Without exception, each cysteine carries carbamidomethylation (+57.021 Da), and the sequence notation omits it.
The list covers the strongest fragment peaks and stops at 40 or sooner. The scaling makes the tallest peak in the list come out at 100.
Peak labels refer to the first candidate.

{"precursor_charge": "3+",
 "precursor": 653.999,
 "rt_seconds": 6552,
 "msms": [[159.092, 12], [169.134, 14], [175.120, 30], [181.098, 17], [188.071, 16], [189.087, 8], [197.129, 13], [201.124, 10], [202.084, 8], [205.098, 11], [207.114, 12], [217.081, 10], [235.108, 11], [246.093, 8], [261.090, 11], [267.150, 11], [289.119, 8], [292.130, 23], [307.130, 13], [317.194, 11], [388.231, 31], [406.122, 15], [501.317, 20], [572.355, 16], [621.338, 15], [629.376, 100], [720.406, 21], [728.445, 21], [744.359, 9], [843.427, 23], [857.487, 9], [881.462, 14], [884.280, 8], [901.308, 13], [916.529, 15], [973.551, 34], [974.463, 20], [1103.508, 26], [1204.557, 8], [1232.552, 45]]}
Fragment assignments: 175.12 is y(1); 189.09 is a(2); 217.08 is b(2); 261.09 is int(ME); 317.19 is y(3); 388.23 is y(4); 501.32 is y(5); 572.36 is y(6); 629.38 is y(7); 728.45 is y(8); 744.36 is b(6); 843.43 is b(7); 857.49 is y(9); 974.46 is b(8); 1103.51 is b(9); 1204.56 is a(10); 1232.55 is b(10)
Suggested sequence: SEELREVMEEVGALAAAR
Conf.: secure, 99%
Alternatives: none found
PTMs: none; Formula: C81H138N24O30S; Calculated monoisotopic mass: 1958.9731 Da; Matched intensity: 55%; Bonds covered: 12 of 17; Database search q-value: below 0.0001; Observed mass: 1958.975 Da; Order taken from the database: S1-E2, E3-E6

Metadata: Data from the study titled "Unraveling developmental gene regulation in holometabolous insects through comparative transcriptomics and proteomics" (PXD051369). Species of origin: Bombyx mori. The sample: material: whole animal; time: pupa, day 3 post-pupation; stage: pupa. The digesting enzyme was trypsin. Acquisition details: instrument Orbitrap Exploris 480, fragmentation HCD.